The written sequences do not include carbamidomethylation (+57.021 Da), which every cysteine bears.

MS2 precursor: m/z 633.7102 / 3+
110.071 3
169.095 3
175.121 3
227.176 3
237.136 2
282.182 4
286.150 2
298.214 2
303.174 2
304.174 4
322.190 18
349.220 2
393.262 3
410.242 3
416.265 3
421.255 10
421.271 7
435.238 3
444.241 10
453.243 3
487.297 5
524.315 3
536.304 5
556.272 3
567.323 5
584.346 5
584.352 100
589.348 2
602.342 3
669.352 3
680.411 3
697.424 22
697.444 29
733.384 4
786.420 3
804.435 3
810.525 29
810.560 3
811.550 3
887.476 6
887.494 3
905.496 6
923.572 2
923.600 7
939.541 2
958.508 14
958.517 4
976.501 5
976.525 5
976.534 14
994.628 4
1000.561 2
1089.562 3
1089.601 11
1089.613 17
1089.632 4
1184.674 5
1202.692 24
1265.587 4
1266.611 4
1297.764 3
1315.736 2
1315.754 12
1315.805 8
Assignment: ALHVPAGSATALLLPALQR
Probability correct: 99%
Backbone bonds with an ion: 14 of 18
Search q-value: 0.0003
Observed mass: 1898.109 Da
Order taken from the database: A1-H3, P5-A6, G7-S8
Labelled peaks: y1 +R at 175.121; y2 +Q at 303.174; y3 +L at 416.265; y4 +A at 487.297; y5 +P at 584.352; y6 +L at 697.444; y6++ at 349.220; y7 +L at 810.525; y8 +L at 923.600; y9 +A at 994.628; b3 +ALH at 322.190; b4 +V at 421.255; b6 +PA at 589.348; b8 +GS at 733.384; b9 +A at 804.435; b10 +T at 905.496; b10++ at 453.243; b11 +A at 976.525; b12 +L at 1089.601; b13 +L at 1202.692; b14 +L at 1315.754; y2-NH3 at 286.150; y5-NH3 at 567.323; y6-NH3 at 680.411; b3-H2O at 304.174; b9-H2O at 786.420; b10-H2O at 887.476; b10-H2O++ at 444.241; b11-H2O at 958.508; b12-H2O++ at 536.304; b13-H2O at 1184.674; b14-H2O at 1297.764; a4 at 393.262; PA internal at 169.095; LL internal at 227.176; HV internal at 237.136; LPA internal at 282.182; ALL internal at 298.214; PALQ internal at 410.242; imm(H) at 110.071

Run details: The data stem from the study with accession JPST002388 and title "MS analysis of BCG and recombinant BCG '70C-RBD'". Experimental condition: organism: Mycobacterium bovis BCG; medium: Sauton medium; extract: SDS-PAGE gel band, in-gel trypsin digest. Protein digestion was performed with trypsin. Data were collected on TripleTOF 5600.